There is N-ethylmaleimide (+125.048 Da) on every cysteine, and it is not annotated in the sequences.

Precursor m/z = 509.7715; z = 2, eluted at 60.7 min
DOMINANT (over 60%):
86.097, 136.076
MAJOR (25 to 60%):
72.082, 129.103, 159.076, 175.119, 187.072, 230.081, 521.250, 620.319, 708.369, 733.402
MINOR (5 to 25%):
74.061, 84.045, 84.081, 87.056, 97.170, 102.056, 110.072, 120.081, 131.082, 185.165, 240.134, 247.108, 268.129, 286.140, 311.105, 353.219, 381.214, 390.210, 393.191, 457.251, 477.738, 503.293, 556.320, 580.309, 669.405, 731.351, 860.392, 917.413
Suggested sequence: EGVLVQAM[+15.9949]R 0.99
Modifications: oxidation on M8; Calculated mass: 1017.5277 Da; Precursor error: +0.7 ppm; Backbone bonds with an ion: 6 of 8; Protein match: Midasin (Dmel\CG13185, A8DYB0); Precursor neutral mass: 1017.528 Da
Explained peaks: 72.082: immonium V; 84.045: immonium E-H2O; 86.097: immonium L/I; 102.056: a1; 159.076: a2; 175.119: y1; 187.072: b2; 268.129: b3-H2O; 286.140: b3; 381.214: b4-H2O; 393.191: y3; 457.251: y4-CH4SO; 521.250: y4; 556.320: y5-CH4SO; 620.319: y5; 669.405: y6-CH4SO; 733.402: y6

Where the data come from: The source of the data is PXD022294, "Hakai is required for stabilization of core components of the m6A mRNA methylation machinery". Organism(s): Drosophila melanogaster. Recorded for this sample: strain: S2R+; material: cells; genotype: control knockdown (lacZ dsRNA). Protease used: trypsin. How were the spectra acquired? On Q Exactive Plus, using HCD.